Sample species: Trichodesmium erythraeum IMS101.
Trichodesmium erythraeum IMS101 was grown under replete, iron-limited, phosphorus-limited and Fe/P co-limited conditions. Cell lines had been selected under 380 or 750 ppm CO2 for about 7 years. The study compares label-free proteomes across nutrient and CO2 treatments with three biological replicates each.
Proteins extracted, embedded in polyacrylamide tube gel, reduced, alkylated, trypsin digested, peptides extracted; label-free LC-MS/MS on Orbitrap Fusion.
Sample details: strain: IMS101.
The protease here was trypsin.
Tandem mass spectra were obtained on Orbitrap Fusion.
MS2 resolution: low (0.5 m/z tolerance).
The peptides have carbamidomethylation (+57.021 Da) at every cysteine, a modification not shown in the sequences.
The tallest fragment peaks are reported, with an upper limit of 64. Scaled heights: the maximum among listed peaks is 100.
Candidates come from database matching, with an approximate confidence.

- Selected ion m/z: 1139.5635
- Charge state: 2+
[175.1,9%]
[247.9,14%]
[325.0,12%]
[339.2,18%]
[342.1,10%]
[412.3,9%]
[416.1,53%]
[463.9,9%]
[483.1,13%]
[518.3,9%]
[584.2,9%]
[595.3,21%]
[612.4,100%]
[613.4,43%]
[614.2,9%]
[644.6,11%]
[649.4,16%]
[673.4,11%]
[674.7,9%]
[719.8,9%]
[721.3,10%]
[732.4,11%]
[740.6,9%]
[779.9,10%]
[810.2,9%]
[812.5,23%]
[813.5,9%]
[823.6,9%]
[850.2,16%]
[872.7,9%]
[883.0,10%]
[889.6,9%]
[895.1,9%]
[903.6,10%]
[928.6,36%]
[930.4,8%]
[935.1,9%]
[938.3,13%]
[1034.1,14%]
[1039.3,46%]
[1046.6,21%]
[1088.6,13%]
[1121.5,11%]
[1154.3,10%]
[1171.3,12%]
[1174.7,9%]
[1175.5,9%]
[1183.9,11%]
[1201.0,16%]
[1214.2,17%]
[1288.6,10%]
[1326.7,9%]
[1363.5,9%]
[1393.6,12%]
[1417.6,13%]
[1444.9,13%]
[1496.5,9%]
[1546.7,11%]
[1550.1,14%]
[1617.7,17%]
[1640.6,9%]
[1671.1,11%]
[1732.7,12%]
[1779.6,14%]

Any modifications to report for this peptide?
No, none to report.

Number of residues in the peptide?
The peptide is 20 residues long.

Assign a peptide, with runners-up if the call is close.
SCVSINAEENQYATVPQIVR (99%)

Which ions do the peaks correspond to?
y1 at 175.1 | y5 at 612.4 | y7 at 812.5 | y9 at 1046.6 | y10 at 1174.7 | y11 at 1288.6 | y12 at 1417.6 | y13 at 1546.7 | y14 at 1617.7 | b2 at 247.9 | b7 at 732.4 | y5-NH3 at 595.3 | b4-H2O at 416.1 | y5 M+1 at 613.4 | y7 M+1 at 813.5 | y10 M+1 at 1175.5